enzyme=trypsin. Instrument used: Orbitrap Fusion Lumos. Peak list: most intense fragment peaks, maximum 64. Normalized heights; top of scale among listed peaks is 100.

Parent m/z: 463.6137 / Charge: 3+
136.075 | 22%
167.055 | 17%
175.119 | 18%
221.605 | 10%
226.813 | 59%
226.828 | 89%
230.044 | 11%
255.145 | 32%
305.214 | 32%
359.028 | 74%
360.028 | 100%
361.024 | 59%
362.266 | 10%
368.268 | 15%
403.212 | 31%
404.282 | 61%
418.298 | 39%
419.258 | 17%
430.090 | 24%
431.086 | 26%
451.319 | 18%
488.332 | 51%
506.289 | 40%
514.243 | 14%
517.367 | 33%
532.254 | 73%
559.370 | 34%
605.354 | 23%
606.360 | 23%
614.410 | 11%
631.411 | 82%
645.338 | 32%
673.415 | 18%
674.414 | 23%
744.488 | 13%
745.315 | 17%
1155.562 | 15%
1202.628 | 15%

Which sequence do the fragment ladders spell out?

The neutral mass calculated from the precursor m/z 463.6137 and charge 3+ is 1387.819 Da.

y ions, from the C-terminus, starting at water plus a proton (19.018):
y1 175.119: +156.101 = R
y3 403.212: +228.093 = a gap, perhaps D + L/I, or E + V, or M + P, or N + N
y4 532.254: +129.042 = E
y5 645.338: +113.084 = L/I
MH+ exceeds the last y ion by 743.49, corresponding to residues left unassigned

Start at 1.007 (a proton) and follow the b series from the N-terminus:
b1 404.282: +403.275 = V with the terminal +304.21
b2 517.367: +113.085 = L/I
b3 631.411: +114.044 = N
b4 744.488: +113.077 = L/I

These steps get as far as (tmtpro)-VLNLLE<228.093>R, leaving the gaps open. Read L as L or I.

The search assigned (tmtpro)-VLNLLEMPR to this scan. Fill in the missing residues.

228.093 = MP (calculated 228.093)
The whole peptide comes to 1387.818 Da, against 1387.819 measured.

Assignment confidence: 99%
Fragment annotation:
y1 175.12
y2-NH3 255.15
tag ion 305.21
y3 403.21
b1 404.28
y4-H2O 514.24
b2 517.37
y4 532.25
b3 631.41
y5 645.34
b4 744.49